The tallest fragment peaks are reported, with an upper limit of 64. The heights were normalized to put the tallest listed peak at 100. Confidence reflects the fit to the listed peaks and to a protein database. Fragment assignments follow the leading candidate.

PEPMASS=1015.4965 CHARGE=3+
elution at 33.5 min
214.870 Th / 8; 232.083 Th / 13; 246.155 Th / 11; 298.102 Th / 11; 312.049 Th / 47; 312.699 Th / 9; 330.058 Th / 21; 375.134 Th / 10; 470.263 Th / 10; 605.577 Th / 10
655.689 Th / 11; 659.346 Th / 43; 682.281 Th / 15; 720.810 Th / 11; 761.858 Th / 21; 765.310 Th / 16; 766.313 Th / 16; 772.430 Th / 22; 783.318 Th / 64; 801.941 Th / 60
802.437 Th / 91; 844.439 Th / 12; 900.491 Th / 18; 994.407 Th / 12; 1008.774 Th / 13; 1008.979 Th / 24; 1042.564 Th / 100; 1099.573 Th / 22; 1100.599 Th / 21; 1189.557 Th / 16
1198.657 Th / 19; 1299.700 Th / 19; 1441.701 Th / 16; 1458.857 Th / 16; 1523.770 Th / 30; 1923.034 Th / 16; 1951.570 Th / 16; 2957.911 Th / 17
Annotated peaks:
- 246.155: y2 +AR
- 659.346: y6
- 772.430: y7 +I
- 900.491: y8 +Q
- 1099.573: y10 +AQ
- 1523.770: y14
- 682.281: b6
- 783.318: b7 +T
- 1008.979: b19^2
- 765.310: b7-18
- 766.313: b7-17
Shortlist:
- [+27.9949]-THTQDATPLTLGQEFGGYAQQIENGIAR (35%)
Neutral mass: 3043.468 Da

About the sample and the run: Origin (species): Caulobacter vibrioides NA1000. Recorded for this sample: strain: NA1000; material: cells; genotype: wild type; time: exponential phase; medium: PYE; extract: SCX fraction, IMAC phosphopeptide enrichment. The proteins had been digested by trypsin. Spectra were acquired by HCD fragmentation; the instrument was Q Exactive.